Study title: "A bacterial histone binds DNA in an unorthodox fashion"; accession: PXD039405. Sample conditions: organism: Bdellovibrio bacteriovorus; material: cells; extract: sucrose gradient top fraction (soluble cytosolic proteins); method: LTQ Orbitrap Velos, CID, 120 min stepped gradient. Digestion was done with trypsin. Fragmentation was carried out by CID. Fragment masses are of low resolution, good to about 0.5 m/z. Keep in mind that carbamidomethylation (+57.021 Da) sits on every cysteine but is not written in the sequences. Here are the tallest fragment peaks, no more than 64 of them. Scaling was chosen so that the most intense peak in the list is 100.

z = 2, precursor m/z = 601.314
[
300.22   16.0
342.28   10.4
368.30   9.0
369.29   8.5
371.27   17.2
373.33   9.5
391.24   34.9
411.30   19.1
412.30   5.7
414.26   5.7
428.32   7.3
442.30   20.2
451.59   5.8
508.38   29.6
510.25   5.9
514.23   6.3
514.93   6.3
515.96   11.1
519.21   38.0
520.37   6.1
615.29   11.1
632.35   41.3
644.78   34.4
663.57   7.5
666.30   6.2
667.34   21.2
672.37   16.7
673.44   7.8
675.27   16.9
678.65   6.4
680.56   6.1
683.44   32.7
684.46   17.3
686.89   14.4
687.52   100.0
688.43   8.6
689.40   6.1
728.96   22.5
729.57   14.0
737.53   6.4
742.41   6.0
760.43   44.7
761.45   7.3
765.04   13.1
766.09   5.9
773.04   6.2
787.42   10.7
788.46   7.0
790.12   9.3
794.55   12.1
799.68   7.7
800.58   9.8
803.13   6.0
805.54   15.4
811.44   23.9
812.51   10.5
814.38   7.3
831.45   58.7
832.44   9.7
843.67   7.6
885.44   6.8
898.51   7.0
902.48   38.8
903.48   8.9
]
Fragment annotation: y3 at 391.24 | y4 at 519.21 | y5 at 632.35 | y6 at 760.43 | y7 at 831.45 | y8 at 902.48 | y9++ at 508.38 | b3 at 300.22 | b4 at 371.27 | b5 at 442.30 | b7 at 683.44 | b8 at 811.44 | b9 at 898.51 | y6-H2O at 742.41 | y7-NH3 at 814.38 | y8-NH3 at 885.44 | b7-NH3 at 666.30 | a5 at 414.26 | y4 iso1 at 520.37 | b7 iso1 at 684.46 | y6 iso1 at 761.45 | b8 iso1 at 812.51 | y7 iso1 at 832.44 | y8 iso1 at 903.48
Suggested sequence: DALAAQLQSER [99%]
Modified residues: none | Calculated mass: 1200.6099 Da | Matched intensity: 49% | Bonds covered: 8 of 10 | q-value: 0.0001 | Protein: Transporter (B9G79_10050, A0A1Z3N8T7) | Precursor neutral mass: 1200.613 Da | Order taken from the database: D1-A2, E10-R11